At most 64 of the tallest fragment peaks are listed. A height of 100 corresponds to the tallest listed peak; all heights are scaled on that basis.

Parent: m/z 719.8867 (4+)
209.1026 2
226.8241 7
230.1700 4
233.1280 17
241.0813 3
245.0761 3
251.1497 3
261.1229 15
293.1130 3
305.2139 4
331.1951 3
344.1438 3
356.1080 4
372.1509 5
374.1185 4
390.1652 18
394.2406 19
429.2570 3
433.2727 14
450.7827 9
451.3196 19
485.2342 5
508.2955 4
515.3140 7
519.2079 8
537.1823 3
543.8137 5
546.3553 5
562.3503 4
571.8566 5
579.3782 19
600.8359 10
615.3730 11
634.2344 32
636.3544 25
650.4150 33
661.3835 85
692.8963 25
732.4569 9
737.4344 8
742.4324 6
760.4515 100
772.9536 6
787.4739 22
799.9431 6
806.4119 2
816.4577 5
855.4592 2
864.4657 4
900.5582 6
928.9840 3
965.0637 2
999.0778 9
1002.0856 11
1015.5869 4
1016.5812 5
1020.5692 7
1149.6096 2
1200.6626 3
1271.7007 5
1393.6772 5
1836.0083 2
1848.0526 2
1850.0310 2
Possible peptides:
  [TMTpro]-QLDVPYEEDVIANADIHAQK[TMTpro]	very high, 99%
Mods: a TMTpro tag on the N-terminus and a TMTpro tag on K20; Calculated mass: 2875.5213 Da; Error: -1.2 ppm; Intensity explained: 85%; Cleavages seen: 18 of 19; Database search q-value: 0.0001; Source protein: cytochrome-c oxidase (fixN, Q6MK05); Residues: 647-666; Neutral mass: 2875.518 Da; Order not fixed by the main ion series: P5-Y6
Fragment annotation: 451.3196: y1; 579.3782: y2; 650.4150: y3; 787.4739: y4; 394.2406: y4++; 900.5582: y5; 450.7827: y5++; 1015.5869: y6; 508.2955: y6++; 543.8137: y7++; 1200.6626: y8; 600.8359: y8++; 1271.7007: y9; 636.3544: y9++; 692.8963: y10++; 742.4324: y11++; 799.9431: y12++; 864.4657: y13++; 928.9840: y14++; 433.2727: b1; 546.3553: b2; 661.3835: b3; 760.4515: b4; 1020.5692: b6; 1149.6096: b7; 1393.6772: b9; 562.3503: y2-NH3; 855.4592: y13-H2O++; 732.4569: a4; 209.1026: internal-HA; 233.1280: internal-PY-CO; 245.0761: internal-ED; 251.1497: internal-IH; 261.1229: internal-PY; 293.1130: internal-YE; 344.1438: internal-EDV; 356.1080: internal-EED-H2O; 372.1509: internal-ANAD; 374.1185: internal-EED; 390.1652: internal-PYE; 519.2079: internal-PYEE; 537.1823: internal-YEED; 634.2344: internal-PYEED; 305.2139: whole tag

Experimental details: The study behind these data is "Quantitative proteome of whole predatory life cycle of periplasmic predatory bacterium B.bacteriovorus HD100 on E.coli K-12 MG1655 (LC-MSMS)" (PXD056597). This sample is of Bdellovibrio bacteriovorus HD100 origin. Proteins were subjected to digestion with trypsin. Spectra were acquired on Orbitrap Fusion Lumos.